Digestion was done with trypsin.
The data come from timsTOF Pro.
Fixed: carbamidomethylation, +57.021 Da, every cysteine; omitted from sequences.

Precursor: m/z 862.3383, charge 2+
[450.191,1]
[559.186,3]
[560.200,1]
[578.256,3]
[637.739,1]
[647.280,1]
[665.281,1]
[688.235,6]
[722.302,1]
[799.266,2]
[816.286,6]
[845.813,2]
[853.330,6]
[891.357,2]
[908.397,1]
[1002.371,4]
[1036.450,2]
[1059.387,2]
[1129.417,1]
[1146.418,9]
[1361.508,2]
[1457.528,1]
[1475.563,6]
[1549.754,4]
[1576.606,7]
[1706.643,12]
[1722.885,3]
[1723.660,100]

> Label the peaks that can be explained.
450.191 -> b4, 559.186 -> y5, 578.256 -> b5, 637.739 -> y11^2, 647.280 -> b6-H2O, 665.281 -> b6, 688.235 -> y6, 722.302 -> b7, 799.266 -> y7-NH3, 816.286 -> y7, 853.330 -> precursor-H2O^2, 891.357 -> b8-NH3, 908.397 -> b8, 1002.371 -> y8, 1036.450 -> b9, 1059.387 -> y9, 1129.417 -> y10-NH3, 1146.418 -> y10, 1361.508 -> y12, 1457.528 -> y13-H2O, 1475.563 -> y13, 1576.606 -> b14, 1723.660 -> precursor

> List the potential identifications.
FTNSQSGWQEGGCHE
Confidence: very high
Alternative assignments: none in contention

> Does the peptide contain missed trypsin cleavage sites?
Missed sites: 0.

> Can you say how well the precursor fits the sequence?
We calculate m/z 862.3419, so the error is -4.2 ppm.

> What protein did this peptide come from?
Copper transport protein (PDIGIT_LOCUS5638, A0A9W4UD99), residues 182 to 196.